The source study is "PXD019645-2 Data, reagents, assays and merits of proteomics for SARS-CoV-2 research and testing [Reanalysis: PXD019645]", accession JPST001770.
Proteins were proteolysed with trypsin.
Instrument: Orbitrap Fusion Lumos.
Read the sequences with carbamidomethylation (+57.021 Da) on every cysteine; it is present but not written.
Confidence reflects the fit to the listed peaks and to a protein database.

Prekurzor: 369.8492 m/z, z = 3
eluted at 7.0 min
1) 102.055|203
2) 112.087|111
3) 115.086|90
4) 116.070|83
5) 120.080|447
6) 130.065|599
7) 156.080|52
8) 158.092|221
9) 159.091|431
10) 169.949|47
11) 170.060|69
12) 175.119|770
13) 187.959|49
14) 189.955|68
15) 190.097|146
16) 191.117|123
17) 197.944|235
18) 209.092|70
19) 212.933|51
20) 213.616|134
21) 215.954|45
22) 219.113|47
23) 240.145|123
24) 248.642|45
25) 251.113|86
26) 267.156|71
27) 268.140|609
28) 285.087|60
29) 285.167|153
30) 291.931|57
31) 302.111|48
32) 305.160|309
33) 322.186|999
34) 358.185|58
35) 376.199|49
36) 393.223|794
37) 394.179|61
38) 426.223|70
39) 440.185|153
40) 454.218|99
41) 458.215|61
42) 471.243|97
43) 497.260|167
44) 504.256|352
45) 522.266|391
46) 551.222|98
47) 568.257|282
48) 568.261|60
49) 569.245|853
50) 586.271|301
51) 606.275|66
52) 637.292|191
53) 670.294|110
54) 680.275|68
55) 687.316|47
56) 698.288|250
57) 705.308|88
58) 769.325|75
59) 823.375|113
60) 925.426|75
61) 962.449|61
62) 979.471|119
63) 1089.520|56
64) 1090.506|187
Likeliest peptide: QRWDEAFR [secure]
Mods: none | Error: +0.0 ppm | Order not fixed by the main ion series: none
Identified fragments: 102.055 -> E immonium; 112.087 -> R-NH3 immonium; 120.080 -> F immonium; 158.092 -> y1-NH3; 159.091 -> W immonium; 175.119 -> y1; 191.117 -> internal AF-CO; 219.113 -> internal AF; 267.156 -> b2-H2O; 268.140 -> b2-NH3; 285.167 -> b2; 302.111 -> internal WD; 305.160 -> y2-NH3; 322.186 -> y2; 376.199 -> y3-NH3; 393.223 -> y3; 454.218 -> b3-NH3; 458.215 -> internal RWD; 471.243 -> b3; 504.256 -> y4-H2O; 522.266 -> y4; 568.261 -> b4-H2O; 569.245 -> b4-NH3; 586.271 -> b4; 637.292 -> y5; 698.288 -> b5-NH3; 769.325 -> b6-NH3; 823.375 -> y6; 962.449 -> y7-NH3; 979.471 -> y7